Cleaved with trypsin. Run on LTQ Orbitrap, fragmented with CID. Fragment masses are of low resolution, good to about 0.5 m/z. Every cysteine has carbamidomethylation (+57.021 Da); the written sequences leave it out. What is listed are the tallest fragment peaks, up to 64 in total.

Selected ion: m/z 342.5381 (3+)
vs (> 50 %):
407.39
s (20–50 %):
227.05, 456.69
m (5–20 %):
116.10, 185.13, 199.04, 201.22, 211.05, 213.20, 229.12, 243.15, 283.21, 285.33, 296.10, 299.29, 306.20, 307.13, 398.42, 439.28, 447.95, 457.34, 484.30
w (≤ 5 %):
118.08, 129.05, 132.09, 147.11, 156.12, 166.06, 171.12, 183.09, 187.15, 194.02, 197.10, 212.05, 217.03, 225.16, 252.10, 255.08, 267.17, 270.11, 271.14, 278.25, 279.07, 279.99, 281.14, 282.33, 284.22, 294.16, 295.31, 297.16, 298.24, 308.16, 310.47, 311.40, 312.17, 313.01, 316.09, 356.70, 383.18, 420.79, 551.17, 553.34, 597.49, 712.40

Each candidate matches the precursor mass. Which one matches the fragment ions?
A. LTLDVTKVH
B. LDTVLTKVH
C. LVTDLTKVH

C - LVTDLTKVH.

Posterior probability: 99%
Ion assignments: y1+ 156.12, a2+ 185.13, b2+ 213.20, y4++ 243.15, y5++ 299.29, y3+ 383.18, y7++ 407.39, y8-H2O++ 447.95, y8++ 456.69, y4+ 484.30, y5+ 597.49, y6+ 712.40